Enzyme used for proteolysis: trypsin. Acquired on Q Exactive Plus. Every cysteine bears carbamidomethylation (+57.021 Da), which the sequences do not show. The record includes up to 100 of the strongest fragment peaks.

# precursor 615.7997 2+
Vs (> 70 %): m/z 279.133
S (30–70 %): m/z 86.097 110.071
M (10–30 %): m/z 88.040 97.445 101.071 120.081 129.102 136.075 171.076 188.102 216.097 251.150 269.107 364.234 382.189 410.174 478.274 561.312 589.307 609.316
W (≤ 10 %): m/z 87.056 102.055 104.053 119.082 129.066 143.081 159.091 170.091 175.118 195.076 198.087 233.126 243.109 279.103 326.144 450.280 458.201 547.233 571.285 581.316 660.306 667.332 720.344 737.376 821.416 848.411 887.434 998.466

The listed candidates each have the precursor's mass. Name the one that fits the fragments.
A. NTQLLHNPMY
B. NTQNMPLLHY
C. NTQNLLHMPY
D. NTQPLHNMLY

Candidate C. Totals of matched b and y ions: 4 for A, 3 for B, 9 for C and 2 for D.

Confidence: 99%
Fragment matches:
immonium L/I	86.097
a1	87.056
immonium Q	101.071
immonium M	104.053
immonium H	110.071
immonium Y	136.075
a2	188.102
b2-H2O	198.087
b2	216.097
int. QN	243.109
int. LH	251.150
int. HM	269.107
y2	279.133
b3-H2O	326.144
int. LLH	364.234
int. LHM	382.189
y3	410.174
b4	458.201
int. NLLH	478.274
y4	547.233
b5	571.285
y5	660.306
b6-NH3	667.332
b7	821.416
y7	887.434
y8-NH3	998.466